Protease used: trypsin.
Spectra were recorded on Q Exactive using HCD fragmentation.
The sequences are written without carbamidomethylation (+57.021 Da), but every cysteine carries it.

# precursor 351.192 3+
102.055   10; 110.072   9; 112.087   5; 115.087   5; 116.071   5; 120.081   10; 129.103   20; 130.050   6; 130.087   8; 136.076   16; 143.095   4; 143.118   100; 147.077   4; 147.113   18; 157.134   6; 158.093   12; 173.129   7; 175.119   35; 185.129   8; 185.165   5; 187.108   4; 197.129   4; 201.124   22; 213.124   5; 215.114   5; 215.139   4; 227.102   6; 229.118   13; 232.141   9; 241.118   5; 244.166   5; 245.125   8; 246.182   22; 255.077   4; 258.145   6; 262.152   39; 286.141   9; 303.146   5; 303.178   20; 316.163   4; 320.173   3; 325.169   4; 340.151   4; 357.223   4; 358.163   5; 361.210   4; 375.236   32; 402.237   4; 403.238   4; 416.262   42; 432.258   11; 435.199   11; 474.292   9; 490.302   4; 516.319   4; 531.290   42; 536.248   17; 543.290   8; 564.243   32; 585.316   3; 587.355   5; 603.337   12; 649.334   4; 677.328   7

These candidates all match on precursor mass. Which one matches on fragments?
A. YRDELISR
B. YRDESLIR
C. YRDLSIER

A, YRDELISR.

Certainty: confident
Peak identities: y1+ 175.12 | y2+ 262.15 | y3+ 375.24 | b2+ 320.17 | b3+ 435.20 | b4+ 564.24 | b5+ 677.33 | y1-NH3+ 158.09 | y2-NH3+ 245.13 | y3-H2O+ 357.22 | b2-NH3+ 303.15 | a4+ 536.25 | a5+ 649.33 | internal DEL-H2O 340.15 | internal DEL 358.16 | E immonium 102.06 | R-NH3 immonium 112.09 | Y immonium 136.08